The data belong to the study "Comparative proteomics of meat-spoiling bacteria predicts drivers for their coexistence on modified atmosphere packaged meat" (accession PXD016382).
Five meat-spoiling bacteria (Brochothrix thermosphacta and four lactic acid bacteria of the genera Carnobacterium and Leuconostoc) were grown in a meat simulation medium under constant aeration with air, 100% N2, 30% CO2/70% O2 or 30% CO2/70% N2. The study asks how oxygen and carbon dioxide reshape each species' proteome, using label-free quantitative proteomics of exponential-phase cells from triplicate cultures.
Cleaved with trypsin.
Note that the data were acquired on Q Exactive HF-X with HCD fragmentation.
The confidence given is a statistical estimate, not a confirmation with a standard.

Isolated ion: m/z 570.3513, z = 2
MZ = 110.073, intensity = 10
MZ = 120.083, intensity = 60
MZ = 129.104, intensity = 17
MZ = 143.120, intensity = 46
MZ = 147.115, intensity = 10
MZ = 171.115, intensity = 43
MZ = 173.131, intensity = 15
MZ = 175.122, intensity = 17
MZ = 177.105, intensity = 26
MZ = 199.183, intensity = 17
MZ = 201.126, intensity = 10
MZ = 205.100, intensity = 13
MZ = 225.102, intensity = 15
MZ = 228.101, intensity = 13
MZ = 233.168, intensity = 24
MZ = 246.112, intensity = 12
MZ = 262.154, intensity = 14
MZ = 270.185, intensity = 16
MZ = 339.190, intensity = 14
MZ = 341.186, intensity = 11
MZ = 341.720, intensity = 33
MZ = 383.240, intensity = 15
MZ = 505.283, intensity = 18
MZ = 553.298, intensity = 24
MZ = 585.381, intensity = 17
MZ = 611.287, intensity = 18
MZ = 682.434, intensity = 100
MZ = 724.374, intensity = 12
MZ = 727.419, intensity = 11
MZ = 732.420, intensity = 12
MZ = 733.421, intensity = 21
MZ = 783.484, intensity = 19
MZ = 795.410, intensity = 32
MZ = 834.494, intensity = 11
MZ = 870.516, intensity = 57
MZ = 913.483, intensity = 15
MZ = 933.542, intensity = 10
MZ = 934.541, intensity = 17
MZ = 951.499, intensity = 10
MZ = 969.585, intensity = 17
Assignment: GIVSTPPVITR
Reliability: almost certain
Lower-ranked matches: nothing close
Mods: none | Calculated mass: 1138.6710 Da | Precursor error: +14.9 ppm | Intensity explained: 43% | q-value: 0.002 | Measured neutral mass: 1138.688 Da
Peak assignments:
a(2) 143.12
b(2) 171.12
y(1) 175.12
b(3) 270.19
y(6)++ 341.72
y(7)-H2O++ 383.24
y(5) 585.38
y(6) 682.43
y(7) 783.48
y(8) 870.52
y(9) 969.59
Further peaks fit a co-eluting peptide: TSGVAISFDSR, 2+, precursor 570.30. Ions: b(3) 246.11, y(2) 262.15, y(5) 611.29, y(6) 724.37, y(7) 795.41, y(9) 951.50